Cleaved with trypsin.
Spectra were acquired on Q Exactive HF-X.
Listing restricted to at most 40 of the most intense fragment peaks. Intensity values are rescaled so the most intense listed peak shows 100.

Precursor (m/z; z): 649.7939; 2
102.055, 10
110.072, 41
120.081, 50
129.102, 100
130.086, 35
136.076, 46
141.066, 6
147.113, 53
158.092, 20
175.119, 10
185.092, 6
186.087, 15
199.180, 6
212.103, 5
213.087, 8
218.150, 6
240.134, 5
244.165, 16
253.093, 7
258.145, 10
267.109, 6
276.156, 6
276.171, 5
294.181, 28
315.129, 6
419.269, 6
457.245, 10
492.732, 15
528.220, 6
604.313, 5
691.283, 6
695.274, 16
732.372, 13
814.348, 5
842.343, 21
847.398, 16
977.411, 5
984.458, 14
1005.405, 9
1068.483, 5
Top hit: NAEHDGAFYFK
Estimated probability: 0.99
Theoretical neutral mass: 1297.5728 Da
Matched intensity: 84%
Measured neutral mass: 1297.573 Da
Assignments: 129.10 = y1-H2O | 147.11 = y1 | 120.08 = imm. F | 136.08 = imm. Y | 110.07 = imm. H | 130.09 = y1-NH3 | 294.18 = y2 | 842.34 = b8 | 158.09 = a2 | 695.27 = b7 | 847.40 = y7 | 186.09 = b2 | 492.73 = y8^2 | 984.46 = y8 | 732.37 = y6 | 102.06 = imm. E | 457.25 = y3 | 1005.41 = b9 | 253.09 = HD internal | 315.13 = b3 | 267.11 = EH internal | 814.35 = a8 | 977.41 = a9 | 276.17 = y2-H2O | 604.31 = y4